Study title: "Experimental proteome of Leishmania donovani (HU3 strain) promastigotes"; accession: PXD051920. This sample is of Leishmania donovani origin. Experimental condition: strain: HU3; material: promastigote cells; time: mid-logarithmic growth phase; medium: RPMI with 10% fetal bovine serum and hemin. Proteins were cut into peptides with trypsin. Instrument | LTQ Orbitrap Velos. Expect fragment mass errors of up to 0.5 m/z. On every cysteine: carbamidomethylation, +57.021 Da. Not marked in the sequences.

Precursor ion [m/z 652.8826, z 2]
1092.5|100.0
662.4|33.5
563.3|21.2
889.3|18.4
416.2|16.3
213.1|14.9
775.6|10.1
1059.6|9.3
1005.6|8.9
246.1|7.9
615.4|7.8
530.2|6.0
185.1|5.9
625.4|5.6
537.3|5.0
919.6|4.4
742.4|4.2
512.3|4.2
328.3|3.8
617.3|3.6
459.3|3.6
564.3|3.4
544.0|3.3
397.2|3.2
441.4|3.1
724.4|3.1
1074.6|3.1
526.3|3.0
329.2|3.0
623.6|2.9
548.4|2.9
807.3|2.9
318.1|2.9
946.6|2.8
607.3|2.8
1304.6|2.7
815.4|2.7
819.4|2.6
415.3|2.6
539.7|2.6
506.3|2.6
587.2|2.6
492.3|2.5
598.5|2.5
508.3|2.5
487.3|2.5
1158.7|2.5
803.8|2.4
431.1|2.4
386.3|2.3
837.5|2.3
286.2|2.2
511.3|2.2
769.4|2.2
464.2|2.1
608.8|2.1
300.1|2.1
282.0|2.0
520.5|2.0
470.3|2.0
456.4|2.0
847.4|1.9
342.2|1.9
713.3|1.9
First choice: LVSDDIVFGIVK
Confidence: firm
Modified residues: none
Mass error: +9.1 ppm
Intensity explained: 72%
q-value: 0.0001
Precursor neutral mass: 1303.751 Da
Residues whose order the peaks leave open: L1-V2
Peaks accounted for:
mz,ion
246.1,y2
416.2,y4
563.3,y5
662.4,y6
775.6,y7
1005.6,y9
1092.5,y10
213.1,b2
300.1,b3
415.3,b4
530.2,b5
742.4,b7
889.3,b8
946.6,b9
1059.6,b10
1158.7,b11
342.2,y3-17
1074.6,y10-18
397.2,b4-18
512.3,b5-18
625.4,b6-18
724.4,b7-18
185.1,a2
564.3,y5 iso1